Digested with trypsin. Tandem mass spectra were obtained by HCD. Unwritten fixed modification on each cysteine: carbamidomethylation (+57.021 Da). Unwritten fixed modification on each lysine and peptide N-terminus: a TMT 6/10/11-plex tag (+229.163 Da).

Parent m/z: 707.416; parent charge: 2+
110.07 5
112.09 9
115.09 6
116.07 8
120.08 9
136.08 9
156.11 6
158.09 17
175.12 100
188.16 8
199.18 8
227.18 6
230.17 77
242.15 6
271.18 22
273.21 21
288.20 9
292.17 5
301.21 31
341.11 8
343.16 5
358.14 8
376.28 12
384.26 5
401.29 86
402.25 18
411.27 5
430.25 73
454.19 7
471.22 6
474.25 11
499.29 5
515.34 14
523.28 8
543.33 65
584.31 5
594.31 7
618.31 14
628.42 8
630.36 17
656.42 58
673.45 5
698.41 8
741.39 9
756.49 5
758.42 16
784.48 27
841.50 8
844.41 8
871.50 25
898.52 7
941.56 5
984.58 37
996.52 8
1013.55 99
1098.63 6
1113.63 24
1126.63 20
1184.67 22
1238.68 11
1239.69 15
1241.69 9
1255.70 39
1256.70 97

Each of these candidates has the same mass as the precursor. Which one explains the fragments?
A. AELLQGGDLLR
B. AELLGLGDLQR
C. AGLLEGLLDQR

A, peptide AELLQGGDLLR. Count of matched b and y ions: 17 for A, 10 for B and 4 for C.

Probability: 0.99
Ion assignments: 112.09 [Imm-R-NH3] | 158.09 [y1-NH3] | 175.12 [y1] | 199.18 [internal-LL-CO] | 227.18 [internal-LL] | 230.17 [whole tag] | 242.15 [internal-LQ] | 271.18 [y2-NH3] | 273.21 [a1] | 288.20 [y2] | 301.21 [b1] | 343.16 [internal-GGDL] | 358.14 [internal-QGGD] | 384.26 [y3-NH3] | 401.29 [y3] | 402.25 [a2] | 430.25 [b2] | 499.29 [y4-NH3] | 515.34 [a3] | 543.33 [b3] | 628.42 [a4] | 630.36 [y6] | 656.42 [b4] | 698.41 [precursor-H2O²⁺] | 741.39 [y7-NH3] | 756.49 [a5] | 758.42 [y7] | 784.48 [b5] | 841.50 [b6] | 871.50 [y8] | 898.52 [b7] | 984.58 [y9] | 996.52 [b8-NH3] | 1013.55 [b8] | 1098.63 [a9] | 1113.63 [y10] | 1126.63 [b9]